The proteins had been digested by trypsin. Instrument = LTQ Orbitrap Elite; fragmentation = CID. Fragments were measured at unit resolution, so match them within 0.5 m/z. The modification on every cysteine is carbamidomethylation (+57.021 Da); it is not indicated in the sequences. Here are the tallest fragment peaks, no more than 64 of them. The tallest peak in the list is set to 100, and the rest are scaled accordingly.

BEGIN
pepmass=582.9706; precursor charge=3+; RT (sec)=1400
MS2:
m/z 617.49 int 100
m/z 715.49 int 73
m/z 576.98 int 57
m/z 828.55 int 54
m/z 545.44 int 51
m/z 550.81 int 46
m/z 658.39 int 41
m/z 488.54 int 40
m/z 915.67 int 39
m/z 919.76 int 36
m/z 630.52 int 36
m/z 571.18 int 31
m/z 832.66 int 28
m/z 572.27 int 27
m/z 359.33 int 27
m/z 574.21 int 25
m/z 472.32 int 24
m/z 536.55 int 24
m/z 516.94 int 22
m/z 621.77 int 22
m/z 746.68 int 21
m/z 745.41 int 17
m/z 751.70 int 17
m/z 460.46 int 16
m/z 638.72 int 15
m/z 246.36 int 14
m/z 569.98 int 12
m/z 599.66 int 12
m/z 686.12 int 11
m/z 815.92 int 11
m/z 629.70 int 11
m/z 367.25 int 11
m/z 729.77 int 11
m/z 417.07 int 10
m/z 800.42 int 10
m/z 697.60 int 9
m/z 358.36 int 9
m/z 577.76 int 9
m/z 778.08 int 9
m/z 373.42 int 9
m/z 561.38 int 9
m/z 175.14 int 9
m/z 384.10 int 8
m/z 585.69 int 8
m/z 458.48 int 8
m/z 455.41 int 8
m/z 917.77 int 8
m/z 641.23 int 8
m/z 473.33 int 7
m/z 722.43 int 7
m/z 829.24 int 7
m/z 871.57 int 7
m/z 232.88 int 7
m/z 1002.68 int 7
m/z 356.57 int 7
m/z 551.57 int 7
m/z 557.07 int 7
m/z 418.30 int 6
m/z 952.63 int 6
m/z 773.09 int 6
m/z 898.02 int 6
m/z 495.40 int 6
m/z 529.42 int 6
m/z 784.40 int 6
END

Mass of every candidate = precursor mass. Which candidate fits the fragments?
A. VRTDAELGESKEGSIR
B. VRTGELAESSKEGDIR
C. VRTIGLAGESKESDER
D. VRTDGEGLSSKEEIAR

It's D: VRTDGEGLSSKEEIAR. Matched b and y ions stand at 7 for A, 5 for B, 6 for C and 26 for D.

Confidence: 99%
Peak assignments: y5 at 617.49, b7 at 715.49, b8 at 828.55, y10^2+ at 545.44, b6 at 658.39, y4 at 488.54, b9 at 915.67, y8 at 919.76, b12^2+ at 630.52, y7 at 832.66, y3 at 359.33, b4 at 472.32, y10-H2O^2+ at 536.55, y9^2+ at 516.94, y14^2+ at 746.68, y6 at 745.41, b14^2+ at 751.70, y8^2+ at 460.46, y12^2+ at 638.72, y2 at 246.36, b13-H2O^2+ at 686.12, y7^2+ at 417.07, b15-H2O^2+ at 778.08, y6^2+ at 373.42, y1 at 175.14, b9^2+ at 458.48, b4-NH3 at 455.41, b4 13C at 473.33, b10 at 1002.68, b11-H2O^2+ at 557.07, b5 at 529.42